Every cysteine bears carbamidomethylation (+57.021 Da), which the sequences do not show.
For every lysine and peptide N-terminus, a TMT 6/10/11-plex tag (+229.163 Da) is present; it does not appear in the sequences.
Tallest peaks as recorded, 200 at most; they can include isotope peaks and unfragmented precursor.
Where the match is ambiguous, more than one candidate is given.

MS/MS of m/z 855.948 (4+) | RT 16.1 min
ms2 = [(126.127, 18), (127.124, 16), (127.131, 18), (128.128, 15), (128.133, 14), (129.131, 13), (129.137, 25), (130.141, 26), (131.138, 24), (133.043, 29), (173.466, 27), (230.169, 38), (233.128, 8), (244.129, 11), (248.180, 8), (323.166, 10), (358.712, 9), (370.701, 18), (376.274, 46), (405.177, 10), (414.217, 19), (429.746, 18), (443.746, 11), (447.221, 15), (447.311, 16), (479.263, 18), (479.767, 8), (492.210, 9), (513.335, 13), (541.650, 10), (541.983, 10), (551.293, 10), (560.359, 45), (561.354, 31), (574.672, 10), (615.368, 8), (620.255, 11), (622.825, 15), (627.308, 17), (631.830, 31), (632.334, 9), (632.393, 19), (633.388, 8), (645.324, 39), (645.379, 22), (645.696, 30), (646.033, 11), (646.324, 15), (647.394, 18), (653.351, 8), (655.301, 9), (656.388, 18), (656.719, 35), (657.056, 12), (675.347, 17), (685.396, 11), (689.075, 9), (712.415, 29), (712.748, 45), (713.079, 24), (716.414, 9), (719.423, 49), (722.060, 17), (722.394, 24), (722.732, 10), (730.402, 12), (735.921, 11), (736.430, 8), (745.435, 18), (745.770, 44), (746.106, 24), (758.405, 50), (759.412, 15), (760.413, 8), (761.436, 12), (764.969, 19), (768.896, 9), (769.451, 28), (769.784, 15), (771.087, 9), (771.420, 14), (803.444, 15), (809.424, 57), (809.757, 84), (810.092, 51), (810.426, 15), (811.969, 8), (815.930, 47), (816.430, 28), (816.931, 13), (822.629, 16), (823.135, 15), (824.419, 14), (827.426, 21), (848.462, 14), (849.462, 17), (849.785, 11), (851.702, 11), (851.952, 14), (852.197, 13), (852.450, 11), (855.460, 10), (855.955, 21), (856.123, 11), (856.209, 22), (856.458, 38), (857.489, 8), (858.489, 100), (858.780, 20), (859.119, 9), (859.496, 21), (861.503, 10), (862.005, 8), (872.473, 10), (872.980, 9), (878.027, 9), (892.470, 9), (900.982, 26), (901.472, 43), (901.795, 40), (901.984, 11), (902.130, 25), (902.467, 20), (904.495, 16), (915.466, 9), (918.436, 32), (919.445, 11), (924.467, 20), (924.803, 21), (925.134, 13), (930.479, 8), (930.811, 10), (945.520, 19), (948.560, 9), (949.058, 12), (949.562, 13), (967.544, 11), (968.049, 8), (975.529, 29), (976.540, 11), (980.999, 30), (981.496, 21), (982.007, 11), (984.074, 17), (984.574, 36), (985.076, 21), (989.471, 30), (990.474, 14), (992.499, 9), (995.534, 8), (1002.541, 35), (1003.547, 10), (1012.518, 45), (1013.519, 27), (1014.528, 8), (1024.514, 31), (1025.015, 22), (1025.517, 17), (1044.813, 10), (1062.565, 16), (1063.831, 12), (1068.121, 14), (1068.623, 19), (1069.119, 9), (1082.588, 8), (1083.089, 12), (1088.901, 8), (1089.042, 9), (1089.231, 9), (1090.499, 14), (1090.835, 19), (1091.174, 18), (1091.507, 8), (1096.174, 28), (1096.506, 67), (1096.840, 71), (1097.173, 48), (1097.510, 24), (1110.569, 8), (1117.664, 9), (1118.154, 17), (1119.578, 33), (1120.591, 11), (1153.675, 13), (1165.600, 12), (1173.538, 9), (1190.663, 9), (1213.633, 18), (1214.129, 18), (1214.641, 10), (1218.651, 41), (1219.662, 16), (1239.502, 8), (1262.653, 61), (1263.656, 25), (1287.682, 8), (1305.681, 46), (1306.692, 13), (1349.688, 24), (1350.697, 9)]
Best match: GGRPHHAPKPEVPDTEFDFESANAK
Probability: 99%
Modified residues: only the fixed ones
Molecular formula: C144[13C]12H237N38[15N]3O45
Bond coverage: 12 of 24
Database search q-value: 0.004
Neutral mass: 3419.763 Da
Residues whose order the peaks leave open: G1-E11, P13-D14, T15-E16
Ion assignments:
376.274 → y1+
447.311 → y2+
561.354 → y3+
632.393 → y4+
719.423 → y5+
848.462 → y6+
995.534 → y7+
1110.569 → y8+
811.969 → b11++
541.650 → b11+++
861.503 → b12++
574.672 → b12+++
967.544 → b14++
1082.588 → b16++
722.060 → b16+++
771.087 → b17+++
1213.633 → b18++
809.424 → b18+++
901.472 → b20+++
930.479 → b21+++
615.368 → y4-NH3+
716.414 → b5-H2O+
358.712 → b5-H2O++
803.444 → b11-NH3++
851.702 → precursor-NH3++++
855.955 → precursor++++
230.169 → cleaved tag
126.127 → tag reporter
127.124 → tag reporter
127.131 → tag reporter
128.128 → tag reporter
128.133 → tag reporter
129.131 → tag reporter
129.137 → tag reporter
130.141 → tag reporter
131.138 → tag reporter
541.983 → b11+++ isotope
722.394 → b16+++ isotope
722.732 → b16+++ 2nd isotope
771.420 → b17+++ isotope
809.757 → b18+++ isotope
810.092 → b18+++ 2nd isotope
810.426 → b18+++ 3rd isotope
851.952 → precursor-NH3++++ isotope
852.197 → precursor-NH3++++ 2nd isotope
852.450 → precursor-NH3++++ 3rd isotope
856.209 → precursor++++ isotope
856.458 → precursor++++ 2nd isotope
862.005 → b12++ isotope
930.811 → b21+++ isotope
968.049 → b14++ isotope
1083.089 → b16++ isotope
1214.129 → b18++ isotope
1214.641 → b18++ 2nd isotope
Probably co-isolated: AISNTSTASGVSPYGSPNSPSK (3+, m/z 856.45): y3+ 560.359, y4+ 647.394, y5+ 761.436, y6+ 858.489, b7+ 904.495, y7+ 945.520, b8+ 975.529, y8+ 1002.541, b9+ 1062.565, b10+ 1119.578, y9+ 1165.600, b11+ 1218.651, y10+ 1262.653, b12+ 1305.681, y11+ 1349.688

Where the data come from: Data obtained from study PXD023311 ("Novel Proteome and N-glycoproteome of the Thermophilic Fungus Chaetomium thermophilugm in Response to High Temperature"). Organism of origin: Thermochaetoides thermophila. Conditions of this sample: strain: CGMCC 3.17990; material: mycelium; medium: CCM medium; time: 3 days growth; temperature: 30, 50 and 55 °C mixed in one TMT set; fraction: 14. The peptides result from digestion with trypsin. Mass spectrometer: Q Exactive Plus. Fragmentation method: HCD.